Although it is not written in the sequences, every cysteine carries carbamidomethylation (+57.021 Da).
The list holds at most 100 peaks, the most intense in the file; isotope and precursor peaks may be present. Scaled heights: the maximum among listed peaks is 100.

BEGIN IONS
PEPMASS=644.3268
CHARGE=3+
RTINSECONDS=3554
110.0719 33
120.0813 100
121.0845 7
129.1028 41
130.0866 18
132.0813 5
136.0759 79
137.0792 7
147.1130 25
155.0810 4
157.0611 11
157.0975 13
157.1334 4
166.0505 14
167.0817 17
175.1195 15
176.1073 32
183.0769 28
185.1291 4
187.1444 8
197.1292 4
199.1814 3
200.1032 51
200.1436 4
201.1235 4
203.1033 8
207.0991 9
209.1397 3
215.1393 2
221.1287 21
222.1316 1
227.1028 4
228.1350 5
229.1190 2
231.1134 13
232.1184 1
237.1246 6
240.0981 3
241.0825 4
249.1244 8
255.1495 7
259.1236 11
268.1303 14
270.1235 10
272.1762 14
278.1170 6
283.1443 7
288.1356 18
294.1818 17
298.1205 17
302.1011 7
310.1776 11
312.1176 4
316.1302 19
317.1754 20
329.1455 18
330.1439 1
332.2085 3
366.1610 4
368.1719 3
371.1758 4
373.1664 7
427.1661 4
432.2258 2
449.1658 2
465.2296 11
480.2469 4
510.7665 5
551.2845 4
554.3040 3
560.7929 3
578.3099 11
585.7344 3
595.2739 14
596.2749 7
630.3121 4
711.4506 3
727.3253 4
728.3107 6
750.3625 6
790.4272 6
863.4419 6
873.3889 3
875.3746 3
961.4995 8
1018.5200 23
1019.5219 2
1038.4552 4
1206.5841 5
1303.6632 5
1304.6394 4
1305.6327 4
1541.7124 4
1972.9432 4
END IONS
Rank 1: AQEWIPSTPMHVLMYK [50%]; else AQEWLPSTPMHVIMYK [50%]
Neutral mass: 1929.959 Da
Matched peaks for the first candidate: Imm-H at 110.0719 | y1-18 at 129.1028 | y1-17 at 130.0866 | Imm-Y at 136.0759 | Imm-Y M+1 at 137.0792 | y1 at 147.1130 | b2-17 at 183.0769 | b2 at 200.1032 | y2 at 310.1776 | b3-17 at 312.1176 | b3 at 329.1455 | int PMH at 366.1610 | int PMHV at 465.2296 | y9-18^2 at 551.2845 | y4 at 554.3040 | int PMHVL at 578.3099 | y6 at 790.4272 | y8 at 1018.5200 | y8 M+1 at 1019.5219 | y10 at 1206.5841 | y11 at 1303.6632

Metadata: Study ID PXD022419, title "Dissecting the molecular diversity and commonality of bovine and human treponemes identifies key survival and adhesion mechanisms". Enzymatic digestion was performed using trypsin. Which instrument? Q Exactive.